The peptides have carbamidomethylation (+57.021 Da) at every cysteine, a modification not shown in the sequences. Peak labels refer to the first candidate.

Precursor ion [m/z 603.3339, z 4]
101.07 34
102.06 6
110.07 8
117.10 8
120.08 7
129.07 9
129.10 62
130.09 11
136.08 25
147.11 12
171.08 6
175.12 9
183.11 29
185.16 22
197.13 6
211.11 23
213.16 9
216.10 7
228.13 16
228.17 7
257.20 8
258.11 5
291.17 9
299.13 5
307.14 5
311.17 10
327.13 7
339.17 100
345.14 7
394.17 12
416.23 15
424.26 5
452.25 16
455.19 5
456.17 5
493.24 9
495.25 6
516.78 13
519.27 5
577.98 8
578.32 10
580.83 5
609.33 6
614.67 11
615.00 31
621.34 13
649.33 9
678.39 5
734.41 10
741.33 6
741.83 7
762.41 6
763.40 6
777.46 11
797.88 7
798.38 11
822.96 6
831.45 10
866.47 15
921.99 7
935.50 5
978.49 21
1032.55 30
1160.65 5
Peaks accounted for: y1 147.11, y2 307.14, y3 394.17, y4 493.24, y5 621.34, y5++ 311.17, y9 935.50, y10 1032.55, y10++ 516.78, y11 1160.65, y11++ 580.83, y16++ 822.96, y17++ 866.47, y17+++ 577.98, b2 211.11, b3 339.17, b4 452.25, y1-H2O 129.10, y1-NH3 130.09, y18-NH3++ 921.99, a2 183.11, a4 424.26, internal-GA 129.07, internal-LV-CO 185.16, internal-LV 213.16, internal-QS 216.10, internal-VQ 228.13, internal-VK 228.17, internal-KK 257.20, internal-GAE 258.11, internal-SGAE 345.14, imm. Q 101.07, imm. E 102.06, y17+++ 13C 578.32
Peptide matches:
1. [-17.0265]-QVQLVQSGAEVKKPGASVKVSCK, very high, 99%
Mods: cyclisation to pyroglutamate on the N-terminus | Calculated monoisotopic mass: 2409.3050 Da | Share of listed intensity explained: 66% | Backbone bonds with an ion: 13 of 22 | Measured neutral mass: 2409.306 Da | Order taken from the database: Q1-V2, V5-Q6, G8-K12, G15-V18

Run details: The sample under study is from Homo sapiens. Supernatant of stimulated PBMCs, analysed by LC-MS/MS on a Q Exactive; technical injections a and b per donor. Sample conditions: material: PBMC supernatant (secretome). The spectra were recorded with HCD fragmentation.